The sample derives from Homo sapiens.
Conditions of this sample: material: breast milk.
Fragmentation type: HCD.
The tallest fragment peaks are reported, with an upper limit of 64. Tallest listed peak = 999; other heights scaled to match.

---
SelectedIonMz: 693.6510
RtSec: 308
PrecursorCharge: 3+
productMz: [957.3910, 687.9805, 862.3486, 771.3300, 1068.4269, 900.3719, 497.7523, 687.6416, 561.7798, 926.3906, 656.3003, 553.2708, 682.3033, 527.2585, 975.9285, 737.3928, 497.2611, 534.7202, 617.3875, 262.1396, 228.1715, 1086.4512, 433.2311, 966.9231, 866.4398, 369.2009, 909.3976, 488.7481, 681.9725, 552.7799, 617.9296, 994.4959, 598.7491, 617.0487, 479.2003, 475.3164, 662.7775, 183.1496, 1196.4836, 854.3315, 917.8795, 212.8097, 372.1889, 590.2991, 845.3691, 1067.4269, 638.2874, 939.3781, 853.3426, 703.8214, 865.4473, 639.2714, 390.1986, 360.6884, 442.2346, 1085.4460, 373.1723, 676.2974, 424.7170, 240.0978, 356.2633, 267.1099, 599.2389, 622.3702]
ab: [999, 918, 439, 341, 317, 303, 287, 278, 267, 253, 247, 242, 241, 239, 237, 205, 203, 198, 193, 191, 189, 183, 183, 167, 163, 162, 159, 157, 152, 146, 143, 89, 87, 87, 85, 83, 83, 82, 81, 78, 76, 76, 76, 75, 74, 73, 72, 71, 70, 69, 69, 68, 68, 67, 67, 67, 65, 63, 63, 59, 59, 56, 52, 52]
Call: KVKHEDQQ[+0.9840]QGEDEHQDK
ID confidence: 55%
Could also be: KVKHEDQ[+0.9840]QQGEDEHQDK (prob. 40%)
The peaks do not settle the modification site.
Fragment matches, taking the likeliest candidate: [(228.1715, "b2+"), (262.1396, "y2+"), (267.1099, "internal HE"), (356.2633, "b3+"), (360.6884, "b6-NH3++"), (369.2009, "b6++"), (372.1889, "y3-H2O+"), (373.1723, "y3-NH3+"), (390.1986, "y3+"), (424.7170, "b7-NH3++"), (433.2311, "b7++"), (475.3164, "b4-H2O+"), (479.2003, "y8++"), (488.7481, "b8-H2O++"), (497.7523, "b8++"), (527.2585, "y4+"), (534.7202, "y9-NH3++"), (552.7799, "b9-H2O++"), (553.2708, "b9-NH3++"), (561.7798, "b9++"), (590.2991, "b10++"), (598.7491, "y10-H2O++"), (599.2389, "y10-NH3++"), (617.9296, "y15+++"), (622.3702, "b5+"), (638.2874, "y5-H2O+"), (639.2714, "y5-NH3+"), (656.3003, "y5+"), (662.7775, "y11-H2O++"), (687.6416, "p-H2O+++"), (687.9805, "p-NH3+++"), (703.8214, "b12-NH3++"), (737.3928, "b6+"), (771.3300, "y6+"), (845.3691, "b14++"), (853.3426, "y14-H2O++"), (862.3486, "y14++"), (865.4473, "b7+"), (900.3719, "y7+"), (909.3976, "b15++"), (917.8795, "y15-NH3++"), (926.3906, "y15++"), (939.3781, "y8-H2O+"), (957.3910, "y8+"), (966.9231, "b16++"), (975.9285, "y16++"), (994.4959, "b8+"), (1067.4269, "y9-H2O+"), (1068.4269, "y9-NH3+"), (1085.4460, "y9+"), (1196.4836, "y10-H2O+")]